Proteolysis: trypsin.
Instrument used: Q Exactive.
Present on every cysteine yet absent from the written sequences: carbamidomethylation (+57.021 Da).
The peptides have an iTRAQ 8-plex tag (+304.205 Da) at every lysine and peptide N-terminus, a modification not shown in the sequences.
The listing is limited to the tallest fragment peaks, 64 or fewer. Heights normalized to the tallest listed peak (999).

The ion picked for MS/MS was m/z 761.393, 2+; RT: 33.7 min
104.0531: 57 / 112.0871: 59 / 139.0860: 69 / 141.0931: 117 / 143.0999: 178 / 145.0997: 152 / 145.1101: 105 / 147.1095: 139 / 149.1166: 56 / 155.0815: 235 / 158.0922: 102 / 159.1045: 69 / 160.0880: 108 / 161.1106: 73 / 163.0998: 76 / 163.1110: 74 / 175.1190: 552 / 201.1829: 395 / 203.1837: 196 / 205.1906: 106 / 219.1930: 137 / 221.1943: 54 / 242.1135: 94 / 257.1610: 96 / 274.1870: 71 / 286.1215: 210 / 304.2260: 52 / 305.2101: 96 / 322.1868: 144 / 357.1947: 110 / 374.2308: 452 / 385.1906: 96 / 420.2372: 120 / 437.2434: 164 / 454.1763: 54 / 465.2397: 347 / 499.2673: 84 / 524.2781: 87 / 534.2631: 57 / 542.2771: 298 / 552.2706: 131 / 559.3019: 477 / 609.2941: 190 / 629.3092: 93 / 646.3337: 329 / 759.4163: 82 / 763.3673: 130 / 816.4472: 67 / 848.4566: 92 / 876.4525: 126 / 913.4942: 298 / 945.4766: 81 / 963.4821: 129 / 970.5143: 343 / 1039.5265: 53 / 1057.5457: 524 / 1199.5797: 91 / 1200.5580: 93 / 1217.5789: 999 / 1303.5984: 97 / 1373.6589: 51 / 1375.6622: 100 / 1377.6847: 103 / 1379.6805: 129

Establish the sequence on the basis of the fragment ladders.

The precursor, m/z 761.393 with charge state 2+, has neutral mass 1520.771 Da.

Start at 19.018 (water plus a proton) and follow the y series from the C-terminus:
y1 175.1190: +156.1012 = R
y2 274.1870: +99.0680 = V
y ion 559.3019: +285.1149 = an unread stretch
y ion 646.3337: +87.0318 = S
y ion 759.4163: +113.0826 = L/I
y ion 816.4472: +57.0309 = G
y ion 913.4942: +97.0470 = P
y ion 970.5143: +57.0201 = G
y ion 1057.5457: +87.0314 = S
What is left from the last y ion to MH+: 464.23 = C(+57.02) with the terminal +304.21

b ions read from the N-terminal end; the starting point is a proton (1.007):
b1 465.2397: +464.2324 = C(+57.02) with the terminal +304.21
b2 552.2706: +87.0309 = S
b3 609.2941: +57.0235 = G
b5 763.3673: +154.0732 = a gap that could be G + P
b6 876.4525: +113.0852 = L/I
b7 963.4821: +87.0296 = S

These steps get as far as CSGPGLS{285.1149}VR, leaving the gaps open. Read L as L or I.

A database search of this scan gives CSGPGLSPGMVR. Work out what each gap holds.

PGM weighs 285.115, for the gap of 285.1149.
Calculated mass 1520.775 Da; observed 1520.771 Da.

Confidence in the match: very strong
Fragment ions: 175.12 is y1, 274.19 is y2, 559.30 is y5, 646.33 is y6, 759.42 is y7, 816.45 is y8, 913.49 is y9, 970.51 is y10, 1057.55 is y11, 465.24 is b1, 552.27 is b2, 609.29 is b3, 763.37 is b5, 876.45 is b6, 963.48 is b7, 158.09 is y1-NH3, 257.16 is y2-NH3, 542.28 is y5-NH3, 629.31 is y6-NH3, 1039.53 is y11-H2O, 534.26 is b2-H2O, 945.48 is b7-H2O, 437.24 is a1, 524.28 is a2, 848.46 is a6, 155.08 is internal GP, 242.11 is internal SGP, 286.12 is internal PGM, 385.19 is internal PGMV, 104.05 is immonium M, 112.09 is immonium R-NH3, 305.21 is intact tag